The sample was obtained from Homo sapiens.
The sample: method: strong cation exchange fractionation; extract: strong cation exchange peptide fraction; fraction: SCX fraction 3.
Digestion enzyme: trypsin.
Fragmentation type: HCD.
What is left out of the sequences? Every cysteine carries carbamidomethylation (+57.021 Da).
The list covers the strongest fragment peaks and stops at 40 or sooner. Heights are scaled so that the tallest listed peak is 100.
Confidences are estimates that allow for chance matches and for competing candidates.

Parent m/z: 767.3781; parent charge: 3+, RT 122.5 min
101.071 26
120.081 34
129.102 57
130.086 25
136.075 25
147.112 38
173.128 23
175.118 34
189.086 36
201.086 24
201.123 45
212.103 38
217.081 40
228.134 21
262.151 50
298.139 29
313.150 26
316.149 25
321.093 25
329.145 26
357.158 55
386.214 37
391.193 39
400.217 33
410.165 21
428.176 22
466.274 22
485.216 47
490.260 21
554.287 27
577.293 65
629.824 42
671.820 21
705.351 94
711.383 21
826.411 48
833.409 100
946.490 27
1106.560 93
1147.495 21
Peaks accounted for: 101.071: Imm-Q, 175.118: y1, 189.086: a2, 217.081: b2, 262.151: y2, 298.139: internal SVE-18, 313.150: internal PNT, 316.149: internal SVE, 357.158: internal PMQ, 391.193: y3, 428.176: internal DPNT, 485.216: internal PMQQ, 490.260: y4, 577.293: y5, 629.824: y11^2, 705.351: y6, 711.383: internal PMQQLL, 833.409: y7, 946.490: y8
Call: SEPMQQLLDPNTLQQSVESR
Confidence: 0.99
PTMs: none | Formula: C95H158N28O36S | Protein: Synapse differentiation-inducing gene protein 1 (SYNDIG1, Q9H7V2) | Residues: 67-86 | Residues the ladder does not order: S1-E2, P3-D9, P10-T12